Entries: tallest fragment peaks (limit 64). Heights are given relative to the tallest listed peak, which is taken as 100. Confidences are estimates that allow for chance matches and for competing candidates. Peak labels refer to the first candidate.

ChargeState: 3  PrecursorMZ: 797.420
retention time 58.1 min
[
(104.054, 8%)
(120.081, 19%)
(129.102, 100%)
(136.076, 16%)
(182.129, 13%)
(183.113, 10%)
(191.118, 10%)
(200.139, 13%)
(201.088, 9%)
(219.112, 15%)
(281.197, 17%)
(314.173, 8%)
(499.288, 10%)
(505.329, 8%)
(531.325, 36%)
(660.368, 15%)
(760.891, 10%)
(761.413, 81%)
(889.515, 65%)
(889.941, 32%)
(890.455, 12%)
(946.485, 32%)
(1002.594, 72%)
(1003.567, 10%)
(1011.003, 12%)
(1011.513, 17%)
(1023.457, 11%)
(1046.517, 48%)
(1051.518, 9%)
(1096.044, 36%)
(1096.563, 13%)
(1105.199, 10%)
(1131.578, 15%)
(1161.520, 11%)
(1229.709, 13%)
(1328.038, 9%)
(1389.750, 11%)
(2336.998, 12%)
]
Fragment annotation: 531.325 is y5, 660.368 is y6, 761.413 is y7, 889.515 is y8, 1002.594 is y9, 1229.709 is y11, 1389.750 is y12, 760.891 is y13 2+, 889.941 is y15 2+, 946.485 is y16 2+, 1011.003 is y17 2+, 1046.517 is y18 2+, 1096.044 is y19 2+, 1131.578 is y20 2+, 200.139 is b2, 499.288 is b5, 1161.520 is b10, 182.129 is b2-H2O, 183.113 is b2-NH3, 281.197 is b3-H2O, 201.088 is int. AE, 314.173 is int. AEI, 104.054 is immonium M, 1011.513 is y17 2+ iso1
Shortlist:
* KAVAEIEEMC[Carbamidomethyl]NILKTEGVTVR - 0.99
Mods: carbamidomethylation on C10; Intensity explained: 70%; Cleavages seen: 14 of 20; Protein match: Glycine amidinotransferase, mitochondrial (GATM, P50440); Location: 122-142; Organism: Homo sapiens; Measured neutral mass: 2389.238 Da

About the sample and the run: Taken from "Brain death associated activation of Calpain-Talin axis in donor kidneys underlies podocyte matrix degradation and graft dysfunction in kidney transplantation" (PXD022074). This one is from Homo sapiens. The sample: run type: fraction series; material: kidney cortex biopsy, pooled; fraction: gel slice 14. Cleaved with trypsin. Acquired on Q Exactive HF.